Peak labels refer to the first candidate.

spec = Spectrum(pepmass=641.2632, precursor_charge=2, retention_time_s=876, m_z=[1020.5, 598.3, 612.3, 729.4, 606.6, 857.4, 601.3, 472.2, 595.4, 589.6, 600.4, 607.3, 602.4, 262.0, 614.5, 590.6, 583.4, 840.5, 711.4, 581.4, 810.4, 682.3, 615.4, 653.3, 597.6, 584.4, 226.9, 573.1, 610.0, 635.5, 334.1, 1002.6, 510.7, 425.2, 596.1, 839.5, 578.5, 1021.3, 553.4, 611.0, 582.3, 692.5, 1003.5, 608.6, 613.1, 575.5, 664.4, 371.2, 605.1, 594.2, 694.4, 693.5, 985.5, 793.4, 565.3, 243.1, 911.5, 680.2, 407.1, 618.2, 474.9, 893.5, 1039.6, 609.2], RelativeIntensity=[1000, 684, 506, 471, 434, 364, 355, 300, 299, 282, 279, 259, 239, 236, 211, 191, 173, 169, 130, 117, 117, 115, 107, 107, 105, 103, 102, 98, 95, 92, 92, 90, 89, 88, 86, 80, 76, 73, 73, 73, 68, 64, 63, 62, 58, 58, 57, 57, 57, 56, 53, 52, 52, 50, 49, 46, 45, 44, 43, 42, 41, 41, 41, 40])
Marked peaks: y2 +SH (243.1), y3 +Q (371.2), y4 +T (472.2), y5 +Q (600.4), y6 +E (729.4), y7 +Q (857.4), y8 +Y (1020.5), y8^2 (510.7), b2 +TC[Carbamidomethyl] (262.0), b3 +Y (425.2), b4 +Q (553.4), b5 +E (682.3), b6 +Q (810.4), b7 +T (911.5), b8 +Q (1039.6), y5-NH3 (583.4), y6-H2O (711.4), y7-H2O (839.5), y8-H2O (1002.6), b3-H2O (407.1), b5-H2O (664.4), b6-NH3 (793.4), b7-H2O (893.5), y8 M+1 (1021.3)
Likeliest peptide: TC[Carbamidomethyl]YQEQTQSH, probability 0.99
Monoisotopic mass: 1280.5092 Da; Cleavages seen: 7 of 9; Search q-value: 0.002; Neutral mass: 1280.512 Da

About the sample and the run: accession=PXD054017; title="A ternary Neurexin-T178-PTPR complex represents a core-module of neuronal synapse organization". Species in the dataset: Mus musculus and Rattus norvegicus. Experimental condition: material: brain membrane fraction; treatment: affinity purification with anti-NRX1-3; method: Orbitrap Elite, CID top10. The peptides come from proteins digested with trypsin. These are CID spectra. Fragments were measured at unit resolution, so match them within 0.5 m/z.